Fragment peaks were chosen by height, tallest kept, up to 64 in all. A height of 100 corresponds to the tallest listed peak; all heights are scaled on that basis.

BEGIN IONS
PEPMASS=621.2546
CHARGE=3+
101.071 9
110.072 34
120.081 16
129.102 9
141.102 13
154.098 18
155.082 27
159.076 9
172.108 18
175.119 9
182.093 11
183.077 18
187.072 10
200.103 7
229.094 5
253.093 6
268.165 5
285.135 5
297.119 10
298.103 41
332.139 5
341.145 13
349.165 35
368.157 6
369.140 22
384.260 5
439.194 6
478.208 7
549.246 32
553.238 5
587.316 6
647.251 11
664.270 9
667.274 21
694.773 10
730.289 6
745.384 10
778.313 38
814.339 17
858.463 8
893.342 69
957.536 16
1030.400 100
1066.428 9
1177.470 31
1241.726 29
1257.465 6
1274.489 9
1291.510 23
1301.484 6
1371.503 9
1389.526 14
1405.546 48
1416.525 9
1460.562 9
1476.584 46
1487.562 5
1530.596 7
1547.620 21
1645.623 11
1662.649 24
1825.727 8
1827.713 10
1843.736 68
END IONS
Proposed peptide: QADAANNFHDNDAEC[Propionamide]R
Match probability: 0.90
Mods: propionamide on C15
Calculated mass: 1860.7445 Da
Explained intensity: 73%
Protein: Variant surface glycoprotein MITAT 1.2 (P26332)
Organism: Trypanosoma brucei
Order taken from the database: Q1-A2
Labelled peaks:
  101.071 a1
  110.072 immonium H
  120.081 immonium F
  159.076 int AD-CO
  172.108 a2
  175.119 y1
  182.093 b2-H2O
  183.077 b2-NH3
  187.072 int AD
  200.103 b2
  229.094 int NN
  253.093 int HD
  285.135 int FH
  297.119 b3-H2O
  298.103 b3-NH3
  332.139 y2-NH3
  349.165 y2
  368.157 b4-H2O
  369.140 b4-NH3
  439.194 b5-H2O
  478.208 y3
  549.246 y4
  553.238 b6-H2O
  647.251 y5-NH3
  664.270 y5
  667.274 b7-H2O
  694.773 y11-NH3^2
  730.289 y12-NH3^2
  778.313 y6
  814.339 b8-H2O
  893.342 y7
  1030.400 y8
  1066.428 b10-H2O
  1177.470 y9
  1274.489 y10-NH3
  1291.510 y10
  1405.546 y11
  1476.584 y12
  1530.596 y13-NH3
  1547.620 y13
  1645.623 y14-NH3
  1662.649 y14

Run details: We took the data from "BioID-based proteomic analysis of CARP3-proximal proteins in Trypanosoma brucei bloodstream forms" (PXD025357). Origin (species): Trypanosoma brucei. Sample conditions: material: cells; time: bloodstream form. The peptides come from proteins digested with trypsin. Instrument | Q Exactive. Where isotope peaks gave a fragment's charge, it was converted to its singly charged m/z.